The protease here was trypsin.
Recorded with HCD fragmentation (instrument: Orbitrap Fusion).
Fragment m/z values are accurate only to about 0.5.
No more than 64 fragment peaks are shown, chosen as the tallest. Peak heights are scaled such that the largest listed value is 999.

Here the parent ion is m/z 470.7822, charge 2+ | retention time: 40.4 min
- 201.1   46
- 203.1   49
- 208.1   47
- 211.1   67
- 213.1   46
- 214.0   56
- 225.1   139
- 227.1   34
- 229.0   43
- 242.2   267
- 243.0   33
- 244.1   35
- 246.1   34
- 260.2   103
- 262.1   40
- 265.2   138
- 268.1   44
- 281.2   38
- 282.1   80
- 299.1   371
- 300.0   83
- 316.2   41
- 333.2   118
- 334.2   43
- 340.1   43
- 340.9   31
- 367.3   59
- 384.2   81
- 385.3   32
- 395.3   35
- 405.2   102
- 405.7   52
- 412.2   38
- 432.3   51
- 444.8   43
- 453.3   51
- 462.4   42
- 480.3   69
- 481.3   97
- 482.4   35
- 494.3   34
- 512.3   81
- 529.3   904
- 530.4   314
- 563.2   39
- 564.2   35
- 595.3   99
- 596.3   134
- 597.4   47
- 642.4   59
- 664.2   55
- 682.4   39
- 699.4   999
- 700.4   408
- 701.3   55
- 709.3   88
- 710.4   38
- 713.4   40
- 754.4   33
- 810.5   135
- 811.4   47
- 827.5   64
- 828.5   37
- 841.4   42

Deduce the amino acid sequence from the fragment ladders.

A precursor at m/z 470.7822 with charge 2+ means a neutral mass of 939.550 Da.

y ions in order from the C-terminus, measured from water plus a proton (19.018):
y2 262.1: +243.1 = a gap that could be D + K/Q, or E + N, or G + W, or R + S
y3 333.2: +71.1 = A
y4 432.3: +99.1 = V
y5 529.3: +97.0 = P
y6 642.4: +113.1 = L/I
y7 699.4: +57.0 = G
y8 827.5: +128.1 = K/Q
How far from the last y ion to MH+? 113.1 = L/I

b ladder as read from the N-terminus, with a proton (1.007) as the base:
b2 242.2: +241.2 = a gap that could be K/Q + L/I
b3 299.1: +56.9 = G
b4 412.2: +113.1 = L/I

Together the steps give L(K/Q)GLPVA[243.1], with each open stretch written as its mass. Any L could be I.

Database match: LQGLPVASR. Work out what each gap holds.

SR accounts for the 243.1 gap (calc. 243.133).
Total: 939.550 Da calculated, 939.550 Da from the precursor.

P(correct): 0.99
Assignments: b2-NH3 225.1, b2 242.2, y2-H2O 244.1, y2 262.1, y5++ 265.2, b3-H2O 281.2, b3-NH3 282.1, b3 299.1, y3-NH3 316.2, y3 333.2, b4-NH3 395.3, y8-H2O++ 405.2, b4 412.2, y4 432.3, a5 481.3, y5-NH3 512.3, y5 529.3, y5 isotope 530.4, y6 642.4, y7-NH3 682.4, y7 699.4, y7 isotope 700.4, y8-NH3 810.5, y8-NH3 isotope 811.4, y8 827.5, y8 isotope 828.5